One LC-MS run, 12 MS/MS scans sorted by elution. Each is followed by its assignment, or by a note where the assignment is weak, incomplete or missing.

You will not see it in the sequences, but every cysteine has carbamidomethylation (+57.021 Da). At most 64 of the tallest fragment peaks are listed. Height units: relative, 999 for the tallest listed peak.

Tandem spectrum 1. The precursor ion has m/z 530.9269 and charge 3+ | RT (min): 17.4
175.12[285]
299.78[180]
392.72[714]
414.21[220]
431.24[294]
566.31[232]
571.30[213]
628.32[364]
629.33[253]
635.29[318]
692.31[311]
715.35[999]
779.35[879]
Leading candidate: DKRPDSLSGGM[Oxidation]QQR (probable)
Precursor error: +0.5 ppm | Matched intensity: 70%
Annotated peaks:
- y1, 175.12
- y3-NH3, 414.21
- y3, 431.24
- y6-CH4SO, 628.32
- y5, 635.29
- y6, 692.31
- y7-CH4SO, 715.35
- y7, 779.35

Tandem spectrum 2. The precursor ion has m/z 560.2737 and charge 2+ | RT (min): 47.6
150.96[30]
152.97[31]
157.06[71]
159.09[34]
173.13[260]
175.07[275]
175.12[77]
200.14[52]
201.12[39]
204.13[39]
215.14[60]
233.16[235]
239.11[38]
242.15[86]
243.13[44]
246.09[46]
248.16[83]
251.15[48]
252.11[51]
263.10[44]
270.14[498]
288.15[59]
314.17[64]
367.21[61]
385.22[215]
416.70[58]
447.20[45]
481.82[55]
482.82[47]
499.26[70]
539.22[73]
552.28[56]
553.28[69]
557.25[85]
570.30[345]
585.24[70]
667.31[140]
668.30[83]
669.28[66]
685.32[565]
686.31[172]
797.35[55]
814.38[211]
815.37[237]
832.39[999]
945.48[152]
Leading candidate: SSIFDANHTK (secure)
Precursor error: -2.5 ppm | Matched intensity: 76%
Annotated peaks:
- b2-H2O, 157.06
- internal SI-CO, 173.13
- b2, 175.07
- internal SI, 201.12
- internal HT, 239.11
- y2, 248.16
- internal NH, 252.11
- internal FD, 263.10
- b3-H2O, 270.14
- b3, 288.15
- y3-H2O, 367.21
- y3, 385.22
- y7++, 416.70
- y4, 499.26
- y5-H2O, 552.28
- y5-NH3, 553.28
- y5, 570.30
- y6-H2O, 667.31
- y6-NH3, 668.30
- y6, 685.32
- y7-H2O, 814.38
- y7-NH3, 815.37
- y7, 832.39
- y8, 945.48

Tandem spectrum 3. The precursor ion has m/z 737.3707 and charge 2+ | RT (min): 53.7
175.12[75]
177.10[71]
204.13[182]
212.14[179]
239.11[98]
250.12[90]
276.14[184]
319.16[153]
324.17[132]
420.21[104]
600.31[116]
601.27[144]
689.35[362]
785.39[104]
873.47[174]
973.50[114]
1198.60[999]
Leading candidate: KM[Oxidation]PQAAIDEEVAR (probable)
Precursor error: -1.7 ppm | Matched intensity: 47%
Annotated peaks:
- y1, 175.12
- b2-CH4SO, 212.14
- b2, 276.14
- y9, 973.50
- y11, 1198.60

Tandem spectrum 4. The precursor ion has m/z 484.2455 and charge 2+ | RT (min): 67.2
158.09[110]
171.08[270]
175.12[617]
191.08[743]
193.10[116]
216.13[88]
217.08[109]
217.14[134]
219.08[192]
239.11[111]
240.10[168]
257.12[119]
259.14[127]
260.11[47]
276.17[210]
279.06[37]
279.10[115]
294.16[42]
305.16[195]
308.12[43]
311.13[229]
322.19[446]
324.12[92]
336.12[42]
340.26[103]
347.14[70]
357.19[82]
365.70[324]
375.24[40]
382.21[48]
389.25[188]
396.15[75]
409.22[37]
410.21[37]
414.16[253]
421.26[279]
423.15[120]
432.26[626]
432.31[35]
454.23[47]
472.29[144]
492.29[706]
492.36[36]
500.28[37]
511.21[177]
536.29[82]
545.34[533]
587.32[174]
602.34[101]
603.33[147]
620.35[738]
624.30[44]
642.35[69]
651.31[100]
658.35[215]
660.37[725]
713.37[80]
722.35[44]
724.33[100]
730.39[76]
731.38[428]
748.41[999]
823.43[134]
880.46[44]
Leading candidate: SGYDLGVTR (secure)
Precursor error: -0.6 ppm | Matched intensity: 27%
Annotated peaks:
- y1-NH3, 158.09
- y1, 175.12
- y2-NH3, 259.14
- y2, 276.17
- b3, 308.12
- internal GYD, 336.12
- y3, 375.24
- b4, 423.15
- y4, 432.26
- y5, 545.34
- y6-H2O, 642.35
- y6, 660.37
- y7, 823.43
- y8, 880.46

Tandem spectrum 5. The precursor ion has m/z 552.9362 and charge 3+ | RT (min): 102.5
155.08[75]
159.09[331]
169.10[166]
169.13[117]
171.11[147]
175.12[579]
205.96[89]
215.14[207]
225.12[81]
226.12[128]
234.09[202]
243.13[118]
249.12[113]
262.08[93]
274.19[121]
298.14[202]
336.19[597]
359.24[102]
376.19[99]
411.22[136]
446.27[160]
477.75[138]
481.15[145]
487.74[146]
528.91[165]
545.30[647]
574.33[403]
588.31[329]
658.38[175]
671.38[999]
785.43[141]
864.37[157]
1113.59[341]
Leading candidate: CTPAELEANPGAALSR (probable)
Precursor error: -4.2 ppm | Matched intensity: 56%
Annotated peaks:
- internal PG, 155.08
- internal PA, 169.10
- y1, 175.12
- internal EL-CO, 215.14
- internal EL-H2O, 225.12
- internal PGA, 226.12
- a2, 234.09
- internal EL, 243.13
- b2, 262.08
- internal PAE, 298.14
- y7++, 336.19
- internal PAEL, 411.22
- y4, 446.27
- y6, 574.33
- y7, 671.38
- y8, 785.43
Probable second peptide in the scan: AVMDKPADATLGELAR (3+, m/z 553.29): b2 171.11, y3 359.24, y5 545.30, y6 658.38, y11 1113.59

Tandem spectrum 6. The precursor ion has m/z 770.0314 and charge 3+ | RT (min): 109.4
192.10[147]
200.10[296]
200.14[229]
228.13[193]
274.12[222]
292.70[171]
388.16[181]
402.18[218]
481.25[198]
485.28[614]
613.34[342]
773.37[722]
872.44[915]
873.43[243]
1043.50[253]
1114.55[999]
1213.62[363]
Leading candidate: VCQVSNGSETFQVVCGAPNVR (probable)
Precursor error: -0.5 ppm | Matched intensity: 51%
Annotated peaks:
- internal QV-CO, 200.14
- internal QV, 228.13
- b3, 388.16
- y4, 485.28
- y6, 613.34
- y7, 773.37
- y8, 872.44

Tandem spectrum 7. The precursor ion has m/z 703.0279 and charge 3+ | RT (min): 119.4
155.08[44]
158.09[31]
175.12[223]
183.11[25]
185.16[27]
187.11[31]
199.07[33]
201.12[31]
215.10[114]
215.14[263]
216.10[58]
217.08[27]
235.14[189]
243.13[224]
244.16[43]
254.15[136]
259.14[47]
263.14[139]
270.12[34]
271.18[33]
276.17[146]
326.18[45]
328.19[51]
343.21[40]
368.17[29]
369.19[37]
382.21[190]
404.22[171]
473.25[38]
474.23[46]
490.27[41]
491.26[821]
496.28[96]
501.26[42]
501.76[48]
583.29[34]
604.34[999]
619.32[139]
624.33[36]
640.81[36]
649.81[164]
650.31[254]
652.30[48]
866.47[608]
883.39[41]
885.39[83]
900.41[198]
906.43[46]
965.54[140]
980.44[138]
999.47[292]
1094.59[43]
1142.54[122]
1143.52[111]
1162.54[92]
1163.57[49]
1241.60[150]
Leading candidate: IEPGVQSNTSEVYVLSQTR (secure)
Precursor error: +1.2 ppm | Matched intensity: 69%
Annotated peaks:
- internal PG, 155.08
- y1-NH3, 158.09
- y1, 175.12
- internal LS-H2O, 183.11
- internal SE-H2O, 199.07
- internal LS, 201.12
- a2, 215.14
- internal QS, 216.10
- internal SE, 217.08
- internal VY-CO, 235.14
- b2, 243.13
- internal PGV, 254.15
- y2-NH3, 259.14
- internal VY, 263.14
- y2, 276.17
- y6-H2O++, 343.21
- internal PGVQ, 382.21
- y3, 404.22
- y4-H2O, 473.25
- y4-NH3, 474.23
- y4, 491.26
- b5, 496.28
- internal PGVQSN, 583.29
- y5, 604.34
- b6, 624.33
- y7, 866.47
- y8, 965.54
- y9, 1094.59
- b11, 1142.54
- b12, 1241.60

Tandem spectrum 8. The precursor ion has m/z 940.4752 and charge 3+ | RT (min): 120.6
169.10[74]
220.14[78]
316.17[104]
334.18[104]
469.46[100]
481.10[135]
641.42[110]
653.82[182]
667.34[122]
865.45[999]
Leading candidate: YAPEQAERPLQAADPAFVPTPPGSGPR (uncertain)
Annotated peaks:
- internal AP, 169.10
- y7++, 334.18
- y7, 667.34
- y9, 865.45

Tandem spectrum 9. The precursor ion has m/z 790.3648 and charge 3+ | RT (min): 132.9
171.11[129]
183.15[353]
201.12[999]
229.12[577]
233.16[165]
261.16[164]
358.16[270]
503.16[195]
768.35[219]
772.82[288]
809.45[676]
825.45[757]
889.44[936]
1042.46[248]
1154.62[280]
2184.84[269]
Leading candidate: DLESSAYEAADLSQPAQEM[Oxidation]GLK (uncertain)
Annotated peaks:
- internal GL, 171.11
- a2, 201.12
- b2, 229.12
- b3, 358.16
- y8, 889.44

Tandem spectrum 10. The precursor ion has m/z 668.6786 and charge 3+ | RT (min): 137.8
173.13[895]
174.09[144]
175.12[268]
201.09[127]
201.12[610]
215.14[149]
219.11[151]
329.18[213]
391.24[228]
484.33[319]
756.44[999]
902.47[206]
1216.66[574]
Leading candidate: TVQYPTIADCVGNTPLVR (probable)
Precursor error: -0.3 ppm | Matched intensity: 75%
Annotated peaks:
- a2, 173.13
- y1, 175.12
- b2, 201.12
- internal TI, 215.14
- b3, 329.18
- y4, 484.33
- y7, 756.44
- y16++, 902.47

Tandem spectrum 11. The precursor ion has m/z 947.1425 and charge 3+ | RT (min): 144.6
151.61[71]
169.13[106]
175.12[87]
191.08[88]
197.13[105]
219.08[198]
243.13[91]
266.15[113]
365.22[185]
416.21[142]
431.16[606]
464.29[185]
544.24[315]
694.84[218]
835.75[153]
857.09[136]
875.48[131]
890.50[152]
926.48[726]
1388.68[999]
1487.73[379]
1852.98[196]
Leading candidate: M[Oxidation]AETIPVETPPAVVPSVDDSSLYIHR (uncertain)
Annotated peaks:
- internal PV-CO, 169.13
- y1, 175.12
- a2, 191.08
- internal PV, 197.13
- b2, 219.08
- internal PPA, 266.15
- internal PPAV, 365.22
- b4-H2O, 431.16
- internal PPAVV, 464.29
- b5-H2O, 544.24
- y12++, 694.84
- y7, 875.48
- y17++, 926.48
- y12, 1388.68
- y13, 1487.73

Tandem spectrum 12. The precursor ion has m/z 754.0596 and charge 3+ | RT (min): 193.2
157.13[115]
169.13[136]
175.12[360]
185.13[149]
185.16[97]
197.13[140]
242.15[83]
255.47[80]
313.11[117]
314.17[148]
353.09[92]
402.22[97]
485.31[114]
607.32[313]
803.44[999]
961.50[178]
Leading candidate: LAEMVLQALSNESAPVLFGDR (probable)
Precursor error: +0.0 ppm | Matched intensity: 84%
Annotated peaks:
- a2, 157.13
- internal PV-CO, 169.13
- y1, 175.12
- b2, 185.13
- internal PV, 197.13
- internal LQ, 242.15
- b3, 314.17
- y7++, 402.22
- y5, 607.32
- y7, 803.44
- y9, 961.50

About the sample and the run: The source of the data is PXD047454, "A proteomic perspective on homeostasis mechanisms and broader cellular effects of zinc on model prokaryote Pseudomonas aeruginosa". Species: Pseudomonas aeruginosa PAO1. Proteomic study of how zinc availability affects Pseudomonas aeruginosa, comparing cultures grown in M9 minimal medium with or without 14.2 µM added Zn2+. Strain MPAO1 and a cntM knockout unable to make the zinc-complexing metabolite pseudopaline were used, with biological triplicates analysed by both DDA and DIA. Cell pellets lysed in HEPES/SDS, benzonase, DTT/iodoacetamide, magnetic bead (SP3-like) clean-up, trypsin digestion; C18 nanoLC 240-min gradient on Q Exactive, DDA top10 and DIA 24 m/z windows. The sample: material: cells; medium: M9 minimal medium; time: 16 h (mid-log phase). The protease here was trypsin. Instrument for these spectra: Q Exactive.